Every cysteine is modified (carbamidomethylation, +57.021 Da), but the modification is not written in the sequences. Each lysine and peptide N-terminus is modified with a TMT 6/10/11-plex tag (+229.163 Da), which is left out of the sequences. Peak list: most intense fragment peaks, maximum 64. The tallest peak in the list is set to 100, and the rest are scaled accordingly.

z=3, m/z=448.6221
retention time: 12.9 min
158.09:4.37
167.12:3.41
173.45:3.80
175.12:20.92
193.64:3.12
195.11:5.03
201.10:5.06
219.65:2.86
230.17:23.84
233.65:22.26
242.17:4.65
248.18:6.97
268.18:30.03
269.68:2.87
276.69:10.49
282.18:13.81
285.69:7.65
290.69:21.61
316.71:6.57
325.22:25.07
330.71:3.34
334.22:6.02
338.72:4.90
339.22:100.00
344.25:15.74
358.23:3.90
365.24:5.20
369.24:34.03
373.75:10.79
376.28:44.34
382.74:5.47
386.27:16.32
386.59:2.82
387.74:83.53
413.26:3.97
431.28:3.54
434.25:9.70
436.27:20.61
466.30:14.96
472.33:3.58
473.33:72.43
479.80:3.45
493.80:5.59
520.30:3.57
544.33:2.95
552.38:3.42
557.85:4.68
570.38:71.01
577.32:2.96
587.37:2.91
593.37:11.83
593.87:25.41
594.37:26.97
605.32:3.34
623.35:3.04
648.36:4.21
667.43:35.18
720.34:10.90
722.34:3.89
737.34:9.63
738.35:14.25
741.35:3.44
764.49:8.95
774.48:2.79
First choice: RPPPPPPK
ID confidence: very strong
Elemental formula: C58[13C]8H108N14[15N]2O13 | Theoretical neutral mass: 1342.8491 Da | Precursor error: -3.4 ppm | Intensity explained: 63% | Measured neutral mass: 1342.844 Da
Fragment matches: 339.22 [b4^2] | 387.74 [b5^2] | 473.33 [y2] | 570.38 [y3] | 376.28 [y1] | 667.43 [y4] | 230.17 [tag ion] | 233.65 [b2-NH3^2] | 290.69 [b3^2] | 436.27 [b6^2] | 386.27 [b1] | 466.30 [b2-NH3] | 282.18 [b3-NH3^2] | 764.49 [y5] | 285.69 [y3^2] | 334.22 [y4^2] | 382.74 [y5^2] | 195.11 [int PP] | 242.17 [b2^2] | 431.28 [y6^2] | 479.80 [y7^2] | 552.38 [a3] | 167.12 [int PP-CO] | 330.71 [b4-NH3^2] | 193.64 [b1^2] | 774.48 [b5]

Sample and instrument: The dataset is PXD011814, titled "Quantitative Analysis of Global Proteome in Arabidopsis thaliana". The sample analysed here came from Arabidopsis thaliana. Recorded for this sample: material: seedling. Peptides were generated by digestion with trypsin. Instrument used: Q Exactive. Fragmentation used: HCD.